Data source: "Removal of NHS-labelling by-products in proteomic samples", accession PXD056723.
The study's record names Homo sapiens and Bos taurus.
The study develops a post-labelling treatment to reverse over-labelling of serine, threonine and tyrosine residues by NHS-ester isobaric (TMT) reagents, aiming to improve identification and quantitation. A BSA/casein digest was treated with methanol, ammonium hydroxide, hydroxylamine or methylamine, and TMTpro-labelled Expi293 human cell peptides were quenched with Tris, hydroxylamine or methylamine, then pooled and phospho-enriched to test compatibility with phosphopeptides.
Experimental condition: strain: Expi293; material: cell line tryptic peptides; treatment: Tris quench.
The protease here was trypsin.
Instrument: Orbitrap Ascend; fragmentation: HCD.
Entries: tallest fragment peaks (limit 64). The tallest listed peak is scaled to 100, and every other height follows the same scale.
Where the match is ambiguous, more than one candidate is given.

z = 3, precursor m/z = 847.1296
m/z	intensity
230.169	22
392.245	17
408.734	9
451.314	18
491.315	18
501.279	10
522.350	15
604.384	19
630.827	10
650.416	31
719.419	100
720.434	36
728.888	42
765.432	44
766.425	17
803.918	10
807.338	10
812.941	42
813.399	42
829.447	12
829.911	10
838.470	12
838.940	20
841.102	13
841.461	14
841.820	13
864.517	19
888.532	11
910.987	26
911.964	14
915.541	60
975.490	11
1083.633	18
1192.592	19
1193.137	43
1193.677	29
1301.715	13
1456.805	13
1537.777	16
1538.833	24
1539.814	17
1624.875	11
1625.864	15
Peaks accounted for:
  451.314 y1 +K[+304.2071]
  522.350 y2 +A
  650.416 y4 +GA
  765.432 y5 +D
  864.517 y6 +V
  501.279 y7++ +H
  630.827 y10++ +GDS
  728.888 y12++ +PV
  1624.875 y14 +PA
  812.941 y14++
  910.987 y16++ +PV
  392.245 b1 +[+304.2071]-S
  491.315 b2 +V
  719.419 b4 +ID
  915.541 b6 +PV
  1083.633 b8 +PA
  1538.833 b13
  803.918 y14-H2O++
  829.447 b14-H2O++
  841.461 prec-NH3+++
Candidates:
- [+304.2071]-SVIDPVPAPVGDSHVDGAAK[+304.2071], probability 99%
Backbone bonds with an ion: 12 of 19 | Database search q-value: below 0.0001 | Observed mass: 2538.367 Da | Order not fixed by the main ion series: I3-D4, P5-V6, P7-A8, P9-V10, G11-S13, G17-A18